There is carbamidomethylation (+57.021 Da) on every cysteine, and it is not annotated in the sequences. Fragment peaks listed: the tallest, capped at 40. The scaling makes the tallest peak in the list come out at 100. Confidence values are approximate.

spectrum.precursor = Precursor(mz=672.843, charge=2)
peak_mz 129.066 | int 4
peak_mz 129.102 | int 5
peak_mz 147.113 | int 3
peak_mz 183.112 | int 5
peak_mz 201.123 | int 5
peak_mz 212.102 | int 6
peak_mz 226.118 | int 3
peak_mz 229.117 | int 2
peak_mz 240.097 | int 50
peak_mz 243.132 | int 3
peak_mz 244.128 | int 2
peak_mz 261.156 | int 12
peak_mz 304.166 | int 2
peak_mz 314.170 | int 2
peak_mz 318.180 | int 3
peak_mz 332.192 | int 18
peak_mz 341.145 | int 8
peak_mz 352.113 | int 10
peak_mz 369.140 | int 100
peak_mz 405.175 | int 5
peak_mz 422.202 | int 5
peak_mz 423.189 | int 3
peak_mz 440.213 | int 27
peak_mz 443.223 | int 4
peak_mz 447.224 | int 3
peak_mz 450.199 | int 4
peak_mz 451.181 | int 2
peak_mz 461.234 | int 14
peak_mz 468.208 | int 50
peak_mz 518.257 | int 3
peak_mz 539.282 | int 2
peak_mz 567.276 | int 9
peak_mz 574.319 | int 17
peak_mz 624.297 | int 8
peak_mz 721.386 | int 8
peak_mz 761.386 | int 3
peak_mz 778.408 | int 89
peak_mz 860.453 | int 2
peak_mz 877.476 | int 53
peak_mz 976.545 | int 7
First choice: (pyro)-QQEVVGFLEANK, very high, 99%
Mods: cyclisation to pyroglutamate on the N-terminus
Monoisotopic mass: 1343.6721 Da
Bond coverage: 10 of 11
Taxon: Homo sapiens
Measured neutral mass: 1343.671 Da
Order taken from the database: Q1-Q2
Ions assigned:
peak_mz 129.066 | int 4 | ann n/a
peak_mz 129.102 | int 5 | ann y_1-H2O
peak_mz 147.113 | int 3 | ann y_1
peak_mz 183.112 | int 5 | ann n/a
peak_mz 201.123 | int 5 | ann internal EV-CO
peak_mz 212.102 | int 6 | ann a_2
peak_mz 226.118 | int 3 | ann n/a
peak_mz 229.117 | int 2 | ann internal EV
peak_mz 240.097 | int 50 | ann b_2
peak_mz 243.132 | int 3 | ann internal LE
peak_mz 244.128 | int 2 | ann y_2-NH3
peak_mz 261.156 | int 12 | ann y_2
peak_mz 304.166 | int 2 | ann internal VGF
peak_mz 314.170 | int 2 | ann internal LEA
peak_mz 318.180 | int 3 | ann internal GFL
peak_mz 332.192 | int 18 | ann y_3
peak_mz 341.145 | int 8 | ann a_3
peak_mz 352.113 | int 10 | ann b_3-NH3
peak_mz 369.140 | int 100 | ann b_3
peak_mz 405.175 | int 5 | ann n/a
peak_mz 422.202 | int 5 | ann n/a
peak_mz 423.189 | int 3 | ann n/a
peak_mz 440.213 | int 27 | ann a_4
peak_mz 443.223 | int 4 | ann y_4-H2O
peak_mz 447.224 | int 3 | ann internal GFLE
peak_mz 450.199 | int 4 | ann b_4-H2O
peak_mz 451.181 | int 2 | ann b_4-NH3
peak_mz 461.234 | int 14 | ann y_4
peak_mz 468.208 | int 50 | ann b_4
peak_mz 518.257 | int 3 | ann n/a
peak_mz 539.282 | int 2 | ann a_5
peak_mz 567.276 | int 9 | ann b_5
peak_mz 574.319 | int 17 | ann y_5
peak_mz 624.297 | int 8 | ann b_6
peak_mz 721.386 | int 8 | ann y_6
peak_mz 761.386 | int 3 | ann y_7-NH3
peak_mz 778.408 | int 89 | ann y_7
peak_mz 860.453 | int 2 | ann y_8-NH3
peak_mz 877.476 | int 53 | ann y_8
peak_mz 976.545 | int 7 | ann y_9

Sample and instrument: Sample organism: Homo sapiens. The protease used was trypsin. Fragmentation was carried out by HCD.